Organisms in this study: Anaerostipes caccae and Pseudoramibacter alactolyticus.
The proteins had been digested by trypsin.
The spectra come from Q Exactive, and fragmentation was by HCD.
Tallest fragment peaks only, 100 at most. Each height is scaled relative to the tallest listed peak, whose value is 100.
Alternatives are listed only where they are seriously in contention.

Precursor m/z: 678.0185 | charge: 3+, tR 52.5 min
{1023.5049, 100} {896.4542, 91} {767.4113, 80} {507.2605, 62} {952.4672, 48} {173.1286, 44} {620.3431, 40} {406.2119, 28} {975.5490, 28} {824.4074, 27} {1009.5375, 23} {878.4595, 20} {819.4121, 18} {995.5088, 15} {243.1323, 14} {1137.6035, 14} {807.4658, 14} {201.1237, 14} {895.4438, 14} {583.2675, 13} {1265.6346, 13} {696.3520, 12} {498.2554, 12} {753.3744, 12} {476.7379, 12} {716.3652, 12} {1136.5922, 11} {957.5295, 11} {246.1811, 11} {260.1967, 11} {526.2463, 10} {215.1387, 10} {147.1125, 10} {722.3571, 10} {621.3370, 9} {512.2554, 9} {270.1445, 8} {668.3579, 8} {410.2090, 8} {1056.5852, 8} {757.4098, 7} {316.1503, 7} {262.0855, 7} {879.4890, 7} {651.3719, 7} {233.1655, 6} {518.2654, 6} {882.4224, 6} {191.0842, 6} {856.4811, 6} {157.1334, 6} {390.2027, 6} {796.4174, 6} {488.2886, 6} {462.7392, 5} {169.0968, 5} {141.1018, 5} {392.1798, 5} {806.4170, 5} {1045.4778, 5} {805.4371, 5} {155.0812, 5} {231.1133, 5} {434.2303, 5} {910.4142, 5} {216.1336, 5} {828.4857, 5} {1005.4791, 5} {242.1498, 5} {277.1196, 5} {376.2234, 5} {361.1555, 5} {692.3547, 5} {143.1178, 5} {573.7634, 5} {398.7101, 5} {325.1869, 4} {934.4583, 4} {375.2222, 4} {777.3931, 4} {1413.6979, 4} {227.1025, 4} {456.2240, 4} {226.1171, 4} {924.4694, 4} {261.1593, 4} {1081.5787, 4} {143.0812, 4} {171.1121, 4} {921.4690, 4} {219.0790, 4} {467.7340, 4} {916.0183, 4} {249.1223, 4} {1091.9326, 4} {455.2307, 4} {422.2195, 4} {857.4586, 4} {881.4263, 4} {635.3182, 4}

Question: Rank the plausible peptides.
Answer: SMIGHGLGAAGAIEFITC(cam)VK (confidence 99%)

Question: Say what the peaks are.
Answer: 143.0812 [int AA] | 143.1178 [int IG-CO] | 147.1125 [y1+] | 171.1121 [int IG] | 191.0842 [a2+] | 215.1387 [int IT] | 219.0790 [b2+] | 233.1655 [int FI-CO] | 242.1498 [int LGA] | 243.1323 [int IE] | 246.1811 [y2+] | 249.1223 [int EF-CO] | 261.1593 [int FI] | 262.0855 [int TC(cam)] | 277.1196 [int EF] | 361.1555 [int TC(cam)V] | 390.2027 [int IEF] | 406.2119 [y3+] | 467.7340 [b11-H2O++] | 476.7379 [b11++] | 507.2605 [y4+] | 512.2554 [b12++] | 526.2463 [b5+] | 583.2675 [b6+] | 620.3431 [y5+] | 668.3579 [a7+] | 696.3520 [b7+] | 753.3744 [b8+] | 767.4113 [y6+] | 796.4174 [a9+] | 824.4074 [b9+] | 895.4438 [b10+] | 896.4542 [y7+] | 924.4694 [a11+] | 934.4583 [b11-H2O+] | 952.4672 [b11+] | 995.5088 [a12+] | 1009.5375 [y8+] | 1023.5049 [b12+] | 1136.5922 [b13+] | 1137.6035 [y10+] | 1265.6346 [b14+]
Probably co-isolated: TVDALSKLEVPAGVYIDIK [z=3] - 201.1237 [b2+] | 260.1967 [y2+] | 316.1503 [b3+] | 375.2222 [y3+] | 651.3719 [y5+] | 807.4658 [y7+] | 828.4857 [b8+] | 957.5295 [b9+] | 975.5490 [y9+]